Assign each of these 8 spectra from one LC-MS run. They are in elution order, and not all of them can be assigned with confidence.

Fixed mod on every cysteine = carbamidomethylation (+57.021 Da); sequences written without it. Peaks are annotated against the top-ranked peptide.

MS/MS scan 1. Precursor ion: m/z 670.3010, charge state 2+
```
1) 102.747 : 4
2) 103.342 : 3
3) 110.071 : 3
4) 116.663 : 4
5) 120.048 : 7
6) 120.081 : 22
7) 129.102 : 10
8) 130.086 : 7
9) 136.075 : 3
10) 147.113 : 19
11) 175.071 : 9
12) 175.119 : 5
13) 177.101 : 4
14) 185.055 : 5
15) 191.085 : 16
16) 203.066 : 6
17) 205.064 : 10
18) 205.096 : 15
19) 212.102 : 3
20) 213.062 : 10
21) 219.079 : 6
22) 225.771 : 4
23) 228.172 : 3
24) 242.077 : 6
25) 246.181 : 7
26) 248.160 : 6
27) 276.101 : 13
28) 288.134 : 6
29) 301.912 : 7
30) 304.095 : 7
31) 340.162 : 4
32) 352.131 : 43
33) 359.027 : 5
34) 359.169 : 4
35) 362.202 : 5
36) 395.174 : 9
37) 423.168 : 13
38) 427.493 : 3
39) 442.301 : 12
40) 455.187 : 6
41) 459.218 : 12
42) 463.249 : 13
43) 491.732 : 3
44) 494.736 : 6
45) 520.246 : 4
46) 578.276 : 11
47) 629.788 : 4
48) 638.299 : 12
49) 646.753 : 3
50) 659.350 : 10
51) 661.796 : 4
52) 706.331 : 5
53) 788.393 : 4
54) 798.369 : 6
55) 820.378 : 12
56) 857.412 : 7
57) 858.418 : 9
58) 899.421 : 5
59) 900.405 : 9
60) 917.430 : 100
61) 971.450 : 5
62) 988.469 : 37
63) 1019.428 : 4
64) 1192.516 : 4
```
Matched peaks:
m/z 147.113: y1
m/z 248.160: y2
m/z 362.202: y3
m/z 463.249: y4
m/z 578.276: y5
m/z 706.331: y6
m/z 820.378: y7
m/z 917.430: y8
m/z 459.218: y8++
m/z 1192.516: y11
m/z 205.096: b2
m/z 423.168: b4
m/z 129.102: y1-H2O
m/z 130.086: y1-NH3
m/z 899.421: y8-H2O
m/z 900.405: y8-NH3
m/z 177.101: a2
m/z 395.174: a4
m/z 191.085: internal MS-CO
m/z 212.102: internal PN
m/z 219.079: internal MS
m/z 276.101: internal GMS
m/z 340.162: internal PNQ
m/z 455.187: internal PNQD
m/z 120.081: Imm-F
Likeliest peptide: FGMSPNQDTNTK
P(correct): 75%
Also possible: none close

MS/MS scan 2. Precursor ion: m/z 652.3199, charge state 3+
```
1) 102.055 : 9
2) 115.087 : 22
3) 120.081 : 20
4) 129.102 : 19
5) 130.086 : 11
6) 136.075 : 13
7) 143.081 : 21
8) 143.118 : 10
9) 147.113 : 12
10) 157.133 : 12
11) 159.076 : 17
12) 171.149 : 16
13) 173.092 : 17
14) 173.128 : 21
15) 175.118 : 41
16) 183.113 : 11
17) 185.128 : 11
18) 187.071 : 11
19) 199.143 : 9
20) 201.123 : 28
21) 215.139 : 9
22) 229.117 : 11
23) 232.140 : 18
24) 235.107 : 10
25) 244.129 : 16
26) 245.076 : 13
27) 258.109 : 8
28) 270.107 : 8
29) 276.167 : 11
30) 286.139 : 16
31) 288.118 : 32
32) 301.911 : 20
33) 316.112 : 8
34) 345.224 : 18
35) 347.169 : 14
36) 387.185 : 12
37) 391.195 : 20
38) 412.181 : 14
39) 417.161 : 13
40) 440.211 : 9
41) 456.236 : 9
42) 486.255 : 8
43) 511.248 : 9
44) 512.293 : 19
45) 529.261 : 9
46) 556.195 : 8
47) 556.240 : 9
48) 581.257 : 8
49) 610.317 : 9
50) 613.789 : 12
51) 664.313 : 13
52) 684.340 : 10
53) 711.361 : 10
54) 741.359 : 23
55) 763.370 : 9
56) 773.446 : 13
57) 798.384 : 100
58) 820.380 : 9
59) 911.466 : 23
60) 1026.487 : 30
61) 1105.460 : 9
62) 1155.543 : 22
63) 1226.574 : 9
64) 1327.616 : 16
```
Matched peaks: no ion series assigned
Likeliest peptide: unassigned

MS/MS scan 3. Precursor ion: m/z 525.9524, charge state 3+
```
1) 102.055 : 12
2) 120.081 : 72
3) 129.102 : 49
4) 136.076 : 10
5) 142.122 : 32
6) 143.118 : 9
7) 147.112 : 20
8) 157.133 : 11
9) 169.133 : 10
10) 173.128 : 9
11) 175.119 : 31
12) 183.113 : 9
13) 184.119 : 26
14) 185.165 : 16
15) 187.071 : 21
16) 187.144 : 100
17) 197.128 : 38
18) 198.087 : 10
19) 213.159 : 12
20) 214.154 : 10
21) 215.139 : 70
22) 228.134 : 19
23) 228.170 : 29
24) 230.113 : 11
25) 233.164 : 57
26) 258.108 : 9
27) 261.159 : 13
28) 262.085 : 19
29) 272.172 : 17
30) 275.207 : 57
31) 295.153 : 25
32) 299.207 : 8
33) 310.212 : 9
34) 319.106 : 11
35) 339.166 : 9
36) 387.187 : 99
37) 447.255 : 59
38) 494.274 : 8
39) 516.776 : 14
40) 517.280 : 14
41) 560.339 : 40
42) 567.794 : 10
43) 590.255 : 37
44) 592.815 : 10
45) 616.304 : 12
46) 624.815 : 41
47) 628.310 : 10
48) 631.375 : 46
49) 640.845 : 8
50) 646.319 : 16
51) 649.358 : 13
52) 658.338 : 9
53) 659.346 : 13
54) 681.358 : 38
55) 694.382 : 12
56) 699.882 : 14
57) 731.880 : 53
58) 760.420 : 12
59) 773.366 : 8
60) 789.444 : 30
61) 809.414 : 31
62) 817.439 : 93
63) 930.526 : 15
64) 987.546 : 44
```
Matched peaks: no ion series assigned
Likeliest peptide: unknown

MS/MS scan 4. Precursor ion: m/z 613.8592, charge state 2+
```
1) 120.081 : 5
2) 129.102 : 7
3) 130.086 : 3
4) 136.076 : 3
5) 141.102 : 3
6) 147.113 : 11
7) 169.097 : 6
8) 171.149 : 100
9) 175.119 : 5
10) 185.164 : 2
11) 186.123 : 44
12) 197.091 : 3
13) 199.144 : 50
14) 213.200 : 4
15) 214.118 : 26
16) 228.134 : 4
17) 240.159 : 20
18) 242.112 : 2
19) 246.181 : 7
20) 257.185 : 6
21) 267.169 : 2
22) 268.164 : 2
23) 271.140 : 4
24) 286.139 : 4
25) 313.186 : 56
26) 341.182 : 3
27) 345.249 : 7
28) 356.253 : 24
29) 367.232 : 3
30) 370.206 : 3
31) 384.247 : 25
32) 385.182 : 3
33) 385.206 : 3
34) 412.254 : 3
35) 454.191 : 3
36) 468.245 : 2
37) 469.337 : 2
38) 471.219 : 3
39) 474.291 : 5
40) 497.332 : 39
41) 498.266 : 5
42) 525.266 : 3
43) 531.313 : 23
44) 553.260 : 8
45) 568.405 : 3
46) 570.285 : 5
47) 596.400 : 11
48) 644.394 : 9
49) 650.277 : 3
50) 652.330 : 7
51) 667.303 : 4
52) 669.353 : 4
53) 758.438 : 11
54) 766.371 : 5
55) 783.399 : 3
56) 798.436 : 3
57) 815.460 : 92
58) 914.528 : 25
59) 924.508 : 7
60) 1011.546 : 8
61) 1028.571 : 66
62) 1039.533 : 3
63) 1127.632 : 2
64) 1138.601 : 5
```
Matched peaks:
m/z 147.113: y1
m/z 246.181: y2
m/z 474.291: y4
m/z 531.313: y5
m/z 644.394: y6
m/z 758.438: y7
m/z 815.460: y8
m/z 914.528: y9
m/z 1028.571: y10
m/z 1127.632: y11
m/z 199.144: b2
m/z 313.186: b3
m/z 412.254: b4
m/z 129.102: y1-H2O
m/z 130.086: y1-NH3
m/z 798.436: y8-NH3
m/z 1011.546: y10-NH3
m/z 171.149: a2
m/z 186.123: internal VN-CO
m/z 214.118: internal VN
m/z 228.134: internal NL
m/z 271.140: internal NVG
m/z 286.139: internal LGD
m/z 370.206: internal VNVG
m/z 385.182: internal NVGN
m/z 385.206: internal GDIV
Likeliest peptide: VVNVGNLGDIVK
P(correct): 75%
Also possible: none close

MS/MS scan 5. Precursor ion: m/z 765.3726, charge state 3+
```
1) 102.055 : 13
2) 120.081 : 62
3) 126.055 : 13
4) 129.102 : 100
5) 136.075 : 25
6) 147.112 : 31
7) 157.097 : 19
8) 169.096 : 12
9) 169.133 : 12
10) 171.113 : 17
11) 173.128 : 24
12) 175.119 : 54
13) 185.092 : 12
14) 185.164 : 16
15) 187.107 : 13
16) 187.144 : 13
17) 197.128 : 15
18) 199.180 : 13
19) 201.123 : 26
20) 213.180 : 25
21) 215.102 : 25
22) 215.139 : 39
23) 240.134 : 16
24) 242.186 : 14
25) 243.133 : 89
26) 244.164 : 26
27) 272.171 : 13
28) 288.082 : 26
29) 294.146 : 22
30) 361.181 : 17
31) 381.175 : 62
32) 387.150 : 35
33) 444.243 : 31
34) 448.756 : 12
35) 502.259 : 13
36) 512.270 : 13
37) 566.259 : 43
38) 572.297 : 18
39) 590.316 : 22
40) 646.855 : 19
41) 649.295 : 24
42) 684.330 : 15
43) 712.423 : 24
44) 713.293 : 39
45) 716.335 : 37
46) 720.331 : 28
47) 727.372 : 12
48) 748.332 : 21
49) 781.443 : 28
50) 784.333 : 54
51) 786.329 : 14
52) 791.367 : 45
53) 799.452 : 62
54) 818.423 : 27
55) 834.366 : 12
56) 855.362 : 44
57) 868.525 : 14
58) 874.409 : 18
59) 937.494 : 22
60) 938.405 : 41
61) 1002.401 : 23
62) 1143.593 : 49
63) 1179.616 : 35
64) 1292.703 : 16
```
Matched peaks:
m/z 147.112: y1
m/z 713.293: y6
m/z 784.333: y7
m/z 855.362: y8
m/z 1002.401: y9
m/z 748.332: y14++
m/z 243.133: b2
m/z 712.423: b6
m/z 799.452: b7
m/z 448.756: b8++
m/z 1179.616: b11
m/z 590.316: b11++
m/z 1292.703: b12
m/z 646.855: b12++
m/z 129.102: y1-H2O
m/z 938.405: y9-CH4SO
m/z 716.335: y14-CH4SO++
m/z 781.443: b7-H2O
m/z 215.139: a2
m/z 381.175: internal PPAD
m/z 444.243: internal KDIS
m/z 102.055: Imm-E
Likeliest peptide: IEIKDISPPADLM(ox)AAMSGQM(diox)K
P(correct): 60%
Also possible: IEIKDISPPADLM(ox)AAM(diox)SGQMK, 25%
Localization is not certain.

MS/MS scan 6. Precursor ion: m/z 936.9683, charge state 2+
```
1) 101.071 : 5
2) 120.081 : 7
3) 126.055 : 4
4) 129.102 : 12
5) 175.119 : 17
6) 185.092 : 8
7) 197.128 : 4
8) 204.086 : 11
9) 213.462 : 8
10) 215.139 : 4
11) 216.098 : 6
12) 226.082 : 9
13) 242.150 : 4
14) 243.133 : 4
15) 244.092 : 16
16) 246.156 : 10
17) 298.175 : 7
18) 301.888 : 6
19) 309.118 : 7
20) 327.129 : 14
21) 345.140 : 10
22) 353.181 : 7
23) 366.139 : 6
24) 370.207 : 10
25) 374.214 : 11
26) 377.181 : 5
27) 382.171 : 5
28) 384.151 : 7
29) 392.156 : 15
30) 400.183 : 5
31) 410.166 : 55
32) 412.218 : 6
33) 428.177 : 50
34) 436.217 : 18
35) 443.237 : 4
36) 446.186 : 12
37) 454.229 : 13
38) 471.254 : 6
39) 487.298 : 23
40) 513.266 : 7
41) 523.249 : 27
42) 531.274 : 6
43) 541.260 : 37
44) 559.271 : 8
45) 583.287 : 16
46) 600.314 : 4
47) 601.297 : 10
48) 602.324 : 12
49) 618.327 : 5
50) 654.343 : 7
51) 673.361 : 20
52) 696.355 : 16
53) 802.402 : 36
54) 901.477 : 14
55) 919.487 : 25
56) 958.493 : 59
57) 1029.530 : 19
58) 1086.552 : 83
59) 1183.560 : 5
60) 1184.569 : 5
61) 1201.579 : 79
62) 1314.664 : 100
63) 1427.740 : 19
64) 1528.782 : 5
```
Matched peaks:
m/z 175.119: y1
m/z 246.156: y2
m/z 901.477: y8
m/z 958.493: y9
m/z 1029.530: y10
m/z 1086.552: y11
m/z 1201.579: y12
m/z 601.297: y12++
m/z 1314.664: y13
m/z 1427.740: y14
m/z 1528.782: y15
m/z 244.092: b2
m/z 345.140: b3
m/z 446.186: b4
m/z 559.271: b5
m/z 471.254: y4-NH3
m/z 1183.560: y12-H2O
m/z 226.082: b2-H2O
m/z 327.129: b3-H2O
m/z 428.177: b4-H2O
m/z 541.260: b5-H2O
m/z 654.343: b6-H2O
m/z 216.098: a2
m/z 531.274: a5
m/z 197.128: internal TI-H2O
m/z 215.139: internal TI
m/z 243.133: internal IE
m/z 101.071: Imm-Q
m/z 1184.569: y12-H2O 13C
Likeliest peptide: ENTTIIDGAGQAAE(me)IEAR
P(correct): 60%
Also possible: ENTTIIDGAGQAAEIE(me)AR, 25%
Localization is not certain.

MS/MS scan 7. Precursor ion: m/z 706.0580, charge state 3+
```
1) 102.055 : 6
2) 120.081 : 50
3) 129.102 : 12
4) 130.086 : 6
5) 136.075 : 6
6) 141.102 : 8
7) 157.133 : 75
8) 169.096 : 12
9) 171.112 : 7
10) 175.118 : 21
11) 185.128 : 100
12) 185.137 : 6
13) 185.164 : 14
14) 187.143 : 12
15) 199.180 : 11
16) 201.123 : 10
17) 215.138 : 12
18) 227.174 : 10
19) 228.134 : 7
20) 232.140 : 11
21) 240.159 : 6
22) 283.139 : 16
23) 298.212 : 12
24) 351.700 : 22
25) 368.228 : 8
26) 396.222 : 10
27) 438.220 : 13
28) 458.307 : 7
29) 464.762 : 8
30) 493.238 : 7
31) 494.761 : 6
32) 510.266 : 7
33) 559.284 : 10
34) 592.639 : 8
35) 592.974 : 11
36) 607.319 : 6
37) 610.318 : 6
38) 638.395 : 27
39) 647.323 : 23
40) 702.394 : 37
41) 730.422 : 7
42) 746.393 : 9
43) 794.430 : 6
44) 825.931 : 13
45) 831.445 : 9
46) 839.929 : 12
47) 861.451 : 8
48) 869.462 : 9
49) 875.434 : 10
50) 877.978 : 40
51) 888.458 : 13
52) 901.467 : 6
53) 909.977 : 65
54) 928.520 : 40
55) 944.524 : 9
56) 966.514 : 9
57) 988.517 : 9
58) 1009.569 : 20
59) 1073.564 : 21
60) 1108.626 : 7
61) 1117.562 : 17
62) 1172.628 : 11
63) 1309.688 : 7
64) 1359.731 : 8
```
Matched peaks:
m/z 175.118: y1
m/z 232.140: y2
m/z 458.307: y4
m/z 928.520: y8
m/z 464.762: y8++
m/z 1172.628: y10
m/z 1309.688: y11
m/z 825.931: y14++
m/z 861.451: y15++
m/z 909.977: y16++
m/z 966.514: y17++
m/z 185.128: b2
m/z 298.212: b3
m/z 944.524: b9
m/z 901.467: y16-NH3++
m/z 157.133: a2
m/z 141.102: internal PA-CO
m/z 169.096: internal PA
m/z 171.112: internal IG
m/z 199.180: internal II-CO
m/z 227.174: internal II
m/z 228.134: internal NI
m/z 283.139: internal PAN
m/z 396.222: internal IPAN
m/z 510.266: internal PANIN
m/z 647.323: internal PANINH
m/z 102.055: Imm-E
Likeliest peptide: AIIPANINHTE(me)LEPMIIGR
P(correct): 85%
Also possible: none close
Modified residues: methylation on E11 | Error: +0.5 ppm | Order taken from the database: A1-I2, N6-N8, T10-E11, L12-M15

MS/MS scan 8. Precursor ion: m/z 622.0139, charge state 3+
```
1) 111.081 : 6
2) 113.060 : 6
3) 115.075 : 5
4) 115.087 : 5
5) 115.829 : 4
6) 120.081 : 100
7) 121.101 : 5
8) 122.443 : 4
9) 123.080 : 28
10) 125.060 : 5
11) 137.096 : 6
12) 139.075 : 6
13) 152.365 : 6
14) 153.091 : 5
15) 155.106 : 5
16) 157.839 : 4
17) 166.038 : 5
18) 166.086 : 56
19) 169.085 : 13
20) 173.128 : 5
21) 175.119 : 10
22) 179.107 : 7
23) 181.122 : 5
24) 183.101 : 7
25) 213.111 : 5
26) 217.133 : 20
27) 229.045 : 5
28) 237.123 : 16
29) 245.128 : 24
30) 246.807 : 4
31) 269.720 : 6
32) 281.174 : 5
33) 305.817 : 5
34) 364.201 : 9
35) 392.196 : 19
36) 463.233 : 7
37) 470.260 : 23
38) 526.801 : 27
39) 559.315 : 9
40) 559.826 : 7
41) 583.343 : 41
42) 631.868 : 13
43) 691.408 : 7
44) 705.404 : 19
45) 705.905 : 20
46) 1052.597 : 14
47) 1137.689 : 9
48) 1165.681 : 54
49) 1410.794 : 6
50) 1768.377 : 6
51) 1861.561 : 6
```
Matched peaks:
m/z 166.086: y1
m/z 237.123: y2
m/z 470.260: b8++
m/z 1052.597: b9
m/z 526.801: b9++
m/z 1165.681: b10
m/z 583.343: b10++
m/z 631.868: b11++
m/z 705.404: b12++
m/z 173.128: a2
m/z 1137.689: a10
m/z 217.133: internal PF-CO
m/z 245.128: internal PF
m/z 392.196: internal PFF
m/z 463.233: internal PFFA
m/z 120.081: Imm-F
m/z 705.905: b12++ 13C
Likeliest peptide: SIQHFRVALIPFFAAF
P(correct): 90%
Also possible: none close
Modified residues: none | Error: +0.2 ppm | Cleavage: one end was not made by the enzyme | Order taken from the database: S1-A8, F13-A14

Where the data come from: Proteins were subjected to digestion with trypsin. Instrument used: Q Exactive HF.